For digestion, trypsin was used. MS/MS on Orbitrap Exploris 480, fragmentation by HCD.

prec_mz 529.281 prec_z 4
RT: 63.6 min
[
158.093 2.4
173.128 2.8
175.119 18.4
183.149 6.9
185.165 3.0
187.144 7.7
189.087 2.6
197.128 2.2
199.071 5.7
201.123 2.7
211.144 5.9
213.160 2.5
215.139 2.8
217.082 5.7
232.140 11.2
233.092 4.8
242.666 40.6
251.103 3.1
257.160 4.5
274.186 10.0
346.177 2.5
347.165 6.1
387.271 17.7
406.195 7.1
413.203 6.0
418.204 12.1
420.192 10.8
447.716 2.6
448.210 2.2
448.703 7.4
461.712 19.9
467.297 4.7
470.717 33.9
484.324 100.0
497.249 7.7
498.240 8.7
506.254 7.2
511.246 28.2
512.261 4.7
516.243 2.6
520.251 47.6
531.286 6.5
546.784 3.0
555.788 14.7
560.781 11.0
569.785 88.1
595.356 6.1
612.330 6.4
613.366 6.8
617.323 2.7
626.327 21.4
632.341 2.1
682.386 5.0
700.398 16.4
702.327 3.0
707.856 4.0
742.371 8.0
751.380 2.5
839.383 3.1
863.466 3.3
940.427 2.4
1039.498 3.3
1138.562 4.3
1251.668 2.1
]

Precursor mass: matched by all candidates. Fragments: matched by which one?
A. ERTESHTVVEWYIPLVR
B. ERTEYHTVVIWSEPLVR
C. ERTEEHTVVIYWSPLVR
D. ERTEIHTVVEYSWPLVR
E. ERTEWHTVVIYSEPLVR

E; ERTEWHTVVIYSEPLVR. Series b and y, matched ions: 7 for A, 10 for B, 6 for C, 6 for D and 21 for E.

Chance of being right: 99%
Assigned peaks:
484.324,y4
569.785,b9^2
520.251,b8^2
242.666,y4^2
470.717,b7^2
511.246,b8-H2O^2
626.327,b10^2
461.712,b7-H2O^2
175.119,y1
387.271,y3
700.398,y6
560.781,b9-H2O^2
420.192,b6^2
274.186,y2
742.371,b12-H2O^2
183.149,internal PL-CO
613.366,y5
595.356,y5-H2O
211.144,internal PL
199.071,internal SE-H2O
217.082,internal SE
682.386,y6-H2O
233.092,internal YS-H2O
467.297,y4-NH3
257.160,y2-NH3
1138.562,b9
707.856,b11^2
1039.498,b8
863.466,y7
839.383,b6
251.103,internal YS
185.165,internal VI-CO
702.327,b5
173.128,internal TV-CO
201.123,internal TV
617.323,b10-H2O^2
516.243,b4
189.087,internal SE-CO
751.380,b12^2
213.160,internal VI
940.427,b7
158.093,y1-NH3